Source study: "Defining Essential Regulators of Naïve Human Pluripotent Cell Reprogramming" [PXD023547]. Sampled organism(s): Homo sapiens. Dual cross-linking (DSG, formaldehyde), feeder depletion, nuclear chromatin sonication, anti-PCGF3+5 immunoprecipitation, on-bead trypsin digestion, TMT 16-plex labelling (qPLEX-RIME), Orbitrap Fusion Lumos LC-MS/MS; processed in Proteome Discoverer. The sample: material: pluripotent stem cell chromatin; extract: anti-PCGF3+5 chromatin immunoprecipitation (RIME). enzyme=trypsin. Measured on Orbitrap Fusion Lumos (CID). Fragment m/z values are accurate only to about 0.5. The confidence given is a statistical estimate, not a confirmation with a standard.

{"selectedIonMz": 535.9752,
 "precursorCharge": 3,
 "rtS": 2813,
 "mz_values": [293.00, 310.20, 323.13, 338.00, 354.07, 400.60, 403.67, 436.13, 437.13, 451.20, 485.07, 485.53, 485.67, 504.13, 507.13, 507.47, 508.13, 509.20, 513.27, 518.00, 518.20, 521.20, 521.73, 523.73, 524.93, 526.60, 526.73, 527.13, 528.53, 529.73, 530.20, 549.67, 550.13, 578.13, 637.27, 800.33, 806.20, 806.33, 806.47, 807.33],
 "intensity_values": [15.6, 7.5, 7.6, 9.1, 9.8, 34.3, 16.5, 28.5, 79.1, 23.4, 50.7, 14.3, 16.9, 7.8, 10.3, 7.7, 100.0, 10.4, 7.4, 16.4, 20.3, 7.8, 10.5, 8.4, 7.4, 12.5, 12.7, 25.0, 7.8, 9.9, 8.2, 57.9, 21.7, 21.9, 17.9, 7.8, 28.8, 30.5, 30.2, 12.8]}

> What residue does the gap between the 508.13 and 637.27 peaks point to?
Peak-to-peak difference 129.14; matches glutamate (E), residue mass 129.04.

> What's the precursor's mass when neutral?
Multiplying (m/z − 1.00728) by 3 gives a neutral mass of 1604.904 Da.

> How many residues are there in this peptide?
The peptide has 9 residues.

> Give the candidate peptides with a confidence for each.
(tmtpro)-TFGPVYEGK(tmtpro)
Confidence: very high

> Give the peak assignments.
451.20 -> y1; 508.13 -> y2; 637.27 -> y3; 800.33 -> y4; 400.60 -> y4++; 527.13 -> y7++; 354.07 -> b4++; 806.33 -> b5; 403.67 -> b5++; 485.07 -> b6++; 549.67 -> b7++; 578.13 -> b8++; 530.20 -> parent-H2O+++; 509.20 -> y2 isotope

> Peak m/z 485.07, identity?
The ion observed at m/z 485.07 is b6++. It represents the first 6 residues (TFGPVY), charge 2+.

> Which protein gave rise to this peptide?
ATP-dependent RNA helicase DDX50 (DDX50, Q9BQ39), residues 167 to 175.